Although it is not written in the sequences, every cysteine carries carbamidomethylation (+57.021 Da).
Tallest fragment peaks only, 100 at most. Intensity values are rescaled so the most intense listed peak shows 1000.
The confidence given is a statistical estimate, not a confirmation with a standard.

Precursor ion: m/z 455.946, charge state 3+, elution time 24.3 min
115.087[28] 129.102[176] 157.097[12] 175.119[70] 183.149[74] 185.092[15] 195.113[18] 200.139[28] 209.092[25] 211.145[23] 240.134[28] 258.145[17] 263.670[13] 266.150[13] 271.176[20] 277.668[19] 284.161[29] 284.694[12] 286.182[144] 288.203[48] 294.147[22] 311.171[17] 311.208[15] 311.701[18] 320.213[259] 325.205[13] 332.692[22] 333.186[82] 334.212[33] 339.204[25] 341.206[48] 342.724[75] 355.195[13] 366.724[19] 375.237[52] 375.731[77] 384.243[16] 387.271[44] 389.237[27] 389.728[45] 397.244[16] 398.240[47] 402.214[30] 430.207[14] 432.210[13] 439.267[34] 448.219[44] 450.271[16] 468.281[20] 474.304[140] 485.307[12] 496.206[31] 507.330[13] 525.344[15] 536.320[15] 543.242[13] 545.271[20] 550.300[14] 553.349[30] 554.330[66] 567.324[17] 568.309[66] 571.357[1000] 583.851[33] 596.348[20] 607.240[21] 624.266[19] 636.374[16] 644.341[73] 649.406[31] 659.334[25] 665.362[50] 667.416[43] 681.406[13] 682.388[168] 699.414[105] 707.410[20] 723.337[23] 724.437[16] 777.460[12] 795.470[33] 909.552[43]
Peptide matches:
  AKKEPIQPSVLR, 0.99
Modifications: none; Calculated mass: 1364.8140 Da; Explained intensity: 64%; Bond coverage: 9 of 11; From protein: Synaptotagmin-17 (SYT17, Q9BSW7); Protein positions: 134-145; Measured neutral mass: 1364.816 Da; Residues the ladder does not order: A1-K2, K3-E4
Fragment assignments:
157.097 PS-CO internal
175.119 y1
183.149 PI-CO internal
185.092 PS internal
200.139 b2
211.145 PI internal
240.134 KE-H2O internal
258.145 KE internal
266.150 PSV-H2O internal
271.176 y2-NH3
277.668 b5++
284.161 PSV internal
286.182 y5++
288.203 y2
311.208 b3-NH3
325.205 b6-H2O++
334.212 b6++
339.204 PIQ internal
341.206 y6-H2O++
355.195 KEP internal
387.271 y3
389.237 b7-H2O++
389.728 b7-NH3++
397.244 PSVL internal
398.240 b7++
439.267 b4-H2O
450.271 p-NH3+++
468.281 KEPI internal
474.304 y4
536.320 b5-H2O
553.349 y5-H2O
554.330 b5
571.357 y5
583.851 y10++
649.406 b6-H2O
667.416 b6
681.406 y6-H2O
682.388 y6-NH3
699.414 y6
777.460 b7-H2O
795.470 b7
909.552 y8

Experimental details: The sample was sourced from Homo sapiens. The experiment used HCD for fragmentation.